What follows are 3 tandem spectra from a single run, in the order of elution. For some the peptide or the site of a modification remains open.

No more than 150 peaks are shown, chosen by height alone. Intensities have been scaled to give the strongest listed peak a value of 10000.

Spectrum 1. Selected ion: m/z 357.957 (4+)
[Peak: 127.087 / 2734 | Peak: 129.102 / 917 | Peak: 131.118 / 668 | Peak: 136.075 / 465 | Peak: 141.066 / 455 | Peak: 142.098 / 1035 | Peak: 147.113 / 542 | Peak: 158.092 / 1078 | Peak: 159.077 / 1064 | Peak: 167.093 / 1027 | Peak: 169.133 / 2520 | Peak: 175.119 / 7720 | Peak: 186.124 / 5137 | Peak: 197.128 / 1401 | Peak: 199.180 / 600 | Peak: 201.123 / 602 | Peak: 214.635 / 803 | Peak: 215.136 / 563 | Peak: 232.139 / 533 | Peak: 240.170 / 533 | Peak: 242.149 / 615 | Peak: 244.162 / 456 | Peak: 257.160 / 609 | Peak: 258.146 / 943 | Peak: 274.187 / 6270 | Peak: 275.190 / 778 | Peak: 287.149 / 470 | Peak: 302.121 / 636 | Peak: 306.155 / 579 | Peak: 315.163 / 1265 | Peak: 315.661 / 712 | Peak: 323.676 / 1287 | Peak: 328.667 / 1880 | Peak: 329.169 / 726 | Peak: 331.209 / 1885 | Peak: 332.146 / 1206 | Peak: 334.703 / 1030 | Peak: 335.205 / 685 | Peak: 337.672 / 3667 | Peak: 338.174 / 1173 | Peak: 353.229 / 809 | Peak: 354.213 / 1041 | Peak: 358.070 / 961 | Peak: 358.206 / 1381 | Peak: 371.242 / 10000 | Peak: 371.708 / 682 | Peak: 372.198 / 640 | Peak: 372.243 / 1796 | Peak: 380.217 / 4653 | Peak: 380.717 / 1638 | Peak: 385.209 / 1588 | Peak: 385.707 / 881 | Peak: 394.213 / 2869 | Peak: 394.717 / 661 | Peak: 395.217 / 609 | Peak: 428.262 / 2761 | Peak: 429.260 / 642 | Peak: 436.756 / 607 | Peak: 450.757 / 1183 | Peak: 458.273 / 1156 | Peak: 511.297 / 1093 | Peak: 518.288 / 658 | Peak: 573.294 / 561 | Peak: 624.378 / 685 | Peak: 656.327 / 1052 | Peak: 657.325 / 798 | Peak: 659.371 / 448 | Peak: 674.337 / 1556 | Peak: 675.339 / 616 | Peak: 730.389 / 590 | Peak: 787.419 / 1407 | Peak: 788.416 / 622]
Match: [Carbamidomethyl]-IQHHTLLASPVR (prob. 50%); else IQH[Carbamidomethyl]HTLLASPVR (prob. 10%); else IQHH[Carbamidomethyl]TLLASPVR (prob. 10%); else another sequence or form (prob. 30%)
Localization is not certain.
Explained peaks, taking the likeliest candidate: y1 at 175.119, y2 at 274.187, y3 at 371.242, y3^2 at 186.124, y4 at 458.273, b4 at 573.294, b4^2 at 287.149, b5 at 674.337, b5^2 at 337.672, b6 at 787.419, b6^2 at 394.213, b7^2 at 450.757, y1-NH3 at 158.092, y2-NH3 at 257.160, y3-H2O at 353.229, y3-NH3 at 354.213, y5-H2O at 511.297, y6-H2O at 624.378, b5-H2O at 656.327, b5-H2O^2 at 328.667, b6-H2O^2 at 385.209, internal-AS-H2O at 141.066, internal-AS at 159.077, internal-PV-CO at 169.133, internal-PV at 197.128, y2 iso1 at 275.190, b5-H2O^2 iso1 at 329.169, b5^2 iso1 at 338.174, y3 iso1 at 372.243, b6-H2O^2 iso1 at 385.707, b6^2 iso1 at 394.717, b6^2 iso2 at 395.217, b5-H2O iso1 at 657.325, b5 iso1 at 675.339, b6 iso1 at 788.416

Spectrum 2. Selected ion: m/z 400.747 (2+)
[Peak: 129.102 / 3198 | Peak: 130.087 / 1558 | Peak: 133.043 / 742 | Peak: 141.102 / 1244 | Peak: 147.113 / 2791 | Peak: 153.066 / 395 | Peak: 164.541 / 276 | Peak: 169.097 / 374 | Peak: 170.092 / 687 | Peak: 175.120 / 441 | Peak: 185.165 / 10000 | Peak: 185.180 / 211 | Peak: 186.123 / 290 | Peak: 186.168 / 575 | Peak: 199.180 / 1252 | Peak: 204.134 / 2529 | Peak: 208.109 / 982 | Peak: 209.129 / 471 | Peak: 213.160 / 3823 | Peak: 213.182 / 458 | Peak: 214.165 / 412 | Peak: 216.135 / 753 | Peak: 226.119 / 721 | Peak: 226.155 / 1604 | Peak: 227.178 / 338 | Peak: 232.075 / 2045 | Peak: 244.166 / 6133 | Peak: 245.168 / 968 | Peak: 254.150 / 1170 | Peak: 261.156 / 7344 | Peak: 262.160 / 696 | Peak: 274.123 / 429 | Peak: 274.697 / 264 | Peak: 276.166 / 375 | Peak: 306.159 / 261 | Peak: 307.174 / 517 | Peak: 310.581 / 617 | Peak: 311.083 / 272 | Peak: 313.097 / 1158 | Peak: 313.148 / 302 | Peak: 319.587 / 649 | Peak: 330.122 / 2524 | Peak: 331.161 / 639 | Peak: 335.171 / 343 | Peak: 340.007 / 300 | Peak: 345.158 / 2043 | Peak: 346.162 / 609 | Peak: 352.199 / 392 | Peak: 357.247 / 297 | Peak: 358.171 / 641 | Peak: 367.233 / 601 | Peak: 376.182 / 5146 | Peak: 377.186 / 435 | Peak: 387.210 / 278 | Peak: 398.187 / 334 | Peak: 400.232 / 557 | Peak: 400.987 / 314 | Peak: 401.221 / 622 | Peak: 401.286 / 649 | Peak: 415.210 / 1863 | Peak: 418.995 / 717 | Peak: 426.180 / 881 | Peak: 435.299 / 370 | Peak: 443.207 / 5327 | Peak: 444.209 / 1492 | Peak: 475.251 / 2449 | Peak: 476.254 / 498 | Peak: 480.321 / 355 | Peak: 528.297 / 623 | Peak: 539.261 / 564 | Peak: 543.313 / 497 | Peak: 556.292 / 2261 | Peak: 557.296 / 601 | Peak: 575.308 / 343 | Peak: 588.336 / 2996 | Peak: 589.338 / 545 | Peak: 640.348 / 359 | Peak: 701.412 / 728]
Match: VLLVD[Carbamidomethyl]GK (prob. 75%); else another sequence or form (prob. 25%)
Explained peaks: y1 at 147.113, y2 at 204.134, y3 at 376.182, y4 at 475.251, y5 at 588.336, y6 at 701.412, b2 at 213.160, y1-H2O at 129.102, y1-NH3 at 130.087, y2-H2O at 186.123, y3-H2O at 358.171, a2 at 185.165, a2 iso1 at 186.168, b2 iso1 at 214.165, y3 iso1 at 377.186, y4 iso1 at 476.254, y5 iso1 at 589.338

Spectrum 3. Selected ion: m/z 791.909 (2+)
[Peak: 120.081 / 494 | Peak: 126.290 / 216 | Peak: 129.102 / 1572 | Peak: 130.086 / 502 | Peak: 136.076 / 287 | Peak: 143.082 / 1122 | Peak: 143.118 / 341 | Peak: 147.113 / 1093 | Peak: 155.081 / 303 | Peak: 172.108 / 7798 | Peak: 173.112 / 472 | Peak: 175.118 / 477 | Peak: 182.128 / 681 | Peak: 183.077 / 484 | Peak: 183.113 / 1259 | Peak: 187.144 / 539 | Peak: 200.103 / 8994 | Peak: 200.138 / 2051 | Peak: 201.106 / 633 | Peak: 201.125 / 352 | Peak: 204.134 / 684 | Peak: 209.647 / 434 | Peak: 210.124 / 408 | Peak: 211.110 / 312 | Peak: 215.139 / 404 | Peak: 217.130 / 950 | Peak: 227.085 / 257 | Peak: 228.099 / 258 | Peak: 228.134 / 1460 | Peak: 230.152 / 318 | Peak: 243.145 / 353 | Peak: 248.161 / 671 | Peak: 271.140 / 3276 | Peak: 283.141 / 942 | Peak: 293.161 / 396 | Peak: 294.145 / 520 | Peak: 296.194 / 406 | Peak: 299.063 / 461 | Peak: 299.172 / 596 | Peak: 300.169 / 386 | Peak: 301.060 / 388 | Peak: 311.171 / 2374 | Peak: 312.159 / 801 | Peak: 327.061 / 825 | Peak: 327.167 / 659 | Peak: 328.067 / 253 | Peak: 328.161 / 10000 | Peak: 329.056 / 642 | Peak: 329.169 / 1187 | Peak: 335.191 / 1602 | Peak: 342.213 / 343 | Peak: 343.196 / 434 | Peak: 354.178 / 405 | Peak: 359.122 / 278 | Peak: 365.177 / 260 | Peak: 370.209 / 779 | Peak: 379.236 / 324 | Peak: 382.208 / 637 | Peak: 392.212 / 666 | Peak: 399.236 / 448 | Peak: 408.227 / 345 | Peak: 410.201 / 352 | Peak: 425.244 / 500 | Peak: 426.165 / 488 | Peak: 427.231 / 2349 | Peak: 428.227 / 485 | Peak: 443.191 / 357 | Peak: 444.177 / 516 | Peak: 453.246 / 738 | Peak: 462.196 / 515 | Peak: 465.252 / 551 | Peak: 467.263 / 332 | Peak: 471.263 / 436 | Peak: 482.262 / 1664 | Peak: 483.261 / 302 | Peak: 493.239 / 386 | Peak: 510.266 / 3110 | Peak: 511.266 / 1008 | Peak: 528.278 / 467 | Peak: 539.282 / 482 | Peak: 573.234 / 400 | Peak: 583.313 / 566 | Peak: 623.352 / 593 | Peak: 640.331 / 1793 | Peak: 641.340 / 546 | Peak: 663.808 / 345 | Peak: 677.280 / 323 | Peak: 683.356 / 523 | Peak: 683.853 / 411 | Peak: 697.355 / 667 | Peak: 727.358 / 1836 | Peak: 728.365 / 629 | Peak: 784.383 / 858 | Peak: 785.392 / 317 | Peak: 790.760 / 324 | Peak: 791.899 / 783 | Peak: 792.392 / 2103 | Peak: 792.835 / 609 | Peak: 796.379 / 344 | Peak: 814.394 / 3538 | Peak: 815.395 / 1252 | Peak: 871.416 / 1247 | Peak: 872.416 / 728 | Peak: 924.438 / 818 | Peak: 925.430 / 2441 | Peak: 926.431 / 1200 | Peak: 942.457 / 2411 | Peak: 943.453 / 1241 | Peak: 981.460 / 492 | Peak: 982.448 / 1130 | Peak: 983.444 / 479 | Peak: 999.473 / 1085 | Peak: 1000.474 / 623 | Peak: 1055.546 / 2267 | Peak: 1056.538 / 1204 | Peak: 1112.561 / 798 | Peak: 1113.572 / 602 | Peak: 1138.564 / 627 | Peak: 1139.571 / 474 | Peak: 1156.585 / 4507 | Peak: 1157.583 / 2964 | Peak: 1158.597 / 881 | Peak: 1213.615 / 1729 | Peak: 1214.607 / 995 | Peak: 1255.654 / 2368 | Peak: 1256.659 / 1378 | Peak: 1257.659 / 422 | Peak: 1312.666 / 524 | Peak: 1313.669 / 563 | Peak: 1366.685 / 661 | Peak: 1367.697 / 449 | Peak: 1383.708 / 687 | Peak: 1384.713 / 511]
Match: [Carbamidomethyl]-AAQVTIQSSGTFSTK (prob. 70%); else another sequence or form (prob. 30%)
Explained peaks: y1 at 147.113, y2 at 248.161, y3 at 335.191, y4 at 482.262, y5 at 583.313, y6 at 640.331, y7 at 727.358, y8 at 814.394, y9 at 942.457, y10 at 1055.546, y11 at 1156.585, y12 at 1255.654, y13 at 1383.708, b2 at 200.103, b3 at 328.161, b4 at 427.231, b5 at 528.278, y1-H2O at 129.102, y1-NH3 at 130.086, y2-H2O at 230.152, y8-H2O at 796.379, y9-H2O at 924.438, y9-NH3 at 925.430, y11-H2O at 1138.564, y13-NH3 at 1366.685, y13-H2O^2 at 683.356, b4-NH3 at 410.201, b5-H2O at 510.266, b6-H2O at 623.352, a2 at 172.108, a3 at 300.169, a4 at 399.236, internal-VT-H2O at 183.113, internal-TI-CO at 187.144, internal-QV-CO at 200.138, internal-VT at 201.125, internal-TI at 215.139, internal-QV at 228.134, internal-AQV at 299.172, internal-TIQ at 343.196, imm(F) at 120.081, a2 iso1 at 173.112, b2 iso1 at 201.106, y4 iso1 at 483.261, b5-H2O iso1 at 511.266, y6 iso1 at 641.340, y13-H2O^2 iso1 at 683.853, y7 iso1 at 728.365, y8 iso1 at 815.395, y9-NH3 iso1 at 926.431, y9 iso1 at 943.453, y11-H2O iso1 at 1139.571, y11 iso1 at 1157.583, y11 iso2 at 1158.597, y12 iso1 at 1256.659, y12 iso2 at 1257.659, y13-NH3 iso1 at 1367.697, y13 iso1 at 1384.713

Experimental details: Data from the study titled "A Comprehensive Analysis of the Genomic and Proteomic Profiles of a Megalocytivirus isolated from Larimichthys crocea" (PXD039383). Derived from Megalocytivirus sp. Genome sequencing and label-free proteomics of a megalocytivirus strain isolated from large yellow croaker, aimed at cataloguing the viral proteins. One run analyses the supernatant of virus-infected MFF-1 cells and one analyses sucrose-gradient purified virions. Experimental condition: strain: FD201807; material: supernatant of virus-infected cells; genome: OQ475017. Proteolysis was carried out with trypsin. MS instrument: Q Exactive HF | fragmentation: HCD.